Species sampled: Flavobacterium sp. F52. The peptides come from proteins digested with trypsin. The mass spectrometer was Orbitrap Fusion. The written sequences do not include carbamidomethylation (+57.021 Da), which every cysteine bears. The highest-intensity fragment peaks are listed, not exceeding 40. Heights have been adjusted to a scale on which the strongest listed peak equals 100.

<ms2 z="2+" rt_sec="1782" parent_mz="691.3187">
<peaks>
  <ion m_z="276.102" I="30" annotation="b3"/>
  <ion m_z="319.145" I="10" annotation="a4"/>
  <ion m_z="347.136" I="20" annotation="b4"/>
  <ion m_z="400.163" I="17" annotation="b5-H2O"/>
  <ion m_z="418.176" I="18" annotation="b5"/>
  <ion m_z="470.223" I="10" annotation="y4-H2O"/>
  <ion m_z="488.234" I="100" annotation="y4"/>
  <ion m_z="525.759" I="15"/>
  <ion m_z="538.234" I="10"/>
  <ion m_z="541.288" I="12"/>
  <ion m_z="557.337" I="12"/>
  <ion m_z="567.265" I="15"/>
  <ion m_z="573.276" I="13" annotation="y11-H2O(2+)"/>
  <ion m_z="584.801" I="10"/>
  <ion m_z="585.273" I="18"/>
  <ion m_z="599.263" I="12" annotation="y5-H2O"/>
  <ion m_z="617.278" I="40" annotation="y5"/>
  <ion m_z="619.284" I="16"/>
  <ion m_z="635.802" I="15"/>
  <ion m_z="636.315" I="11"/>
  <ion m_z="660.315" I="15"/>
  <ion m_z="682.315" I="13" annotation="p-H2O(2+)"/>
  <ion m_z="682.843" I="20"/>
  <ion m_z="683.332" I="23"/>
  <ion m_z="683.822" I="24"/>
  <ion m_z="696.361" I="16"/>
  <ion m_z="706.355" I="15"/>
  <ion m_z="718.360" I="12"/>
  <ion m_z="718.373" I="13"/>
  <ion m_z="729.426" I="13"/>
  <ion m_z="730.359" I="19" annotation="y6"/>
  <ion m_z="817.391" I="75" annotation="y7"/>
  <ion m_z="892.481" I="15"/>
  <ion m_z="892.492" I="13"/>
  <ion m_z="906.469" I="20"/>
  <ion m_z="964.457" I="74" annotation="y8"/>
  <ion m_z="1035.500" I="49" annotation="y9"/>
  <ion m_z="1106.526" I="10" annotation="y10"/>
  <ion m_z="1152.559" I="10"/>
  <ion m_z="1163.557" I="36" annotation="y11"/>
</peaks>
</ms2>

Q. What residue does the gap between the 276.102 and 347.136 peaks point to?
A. Here the gap is 71.034, a match for alanine (A) with its residue mass of 71.037.

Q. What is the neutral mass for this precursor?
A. 1380.623 Da, the result of (m/z minus 1.00728) times 2.

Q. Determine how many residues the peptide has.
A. Its length is 13 residues.

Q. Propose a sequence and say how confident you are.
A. SMGAAFSLEPDEK [0.99]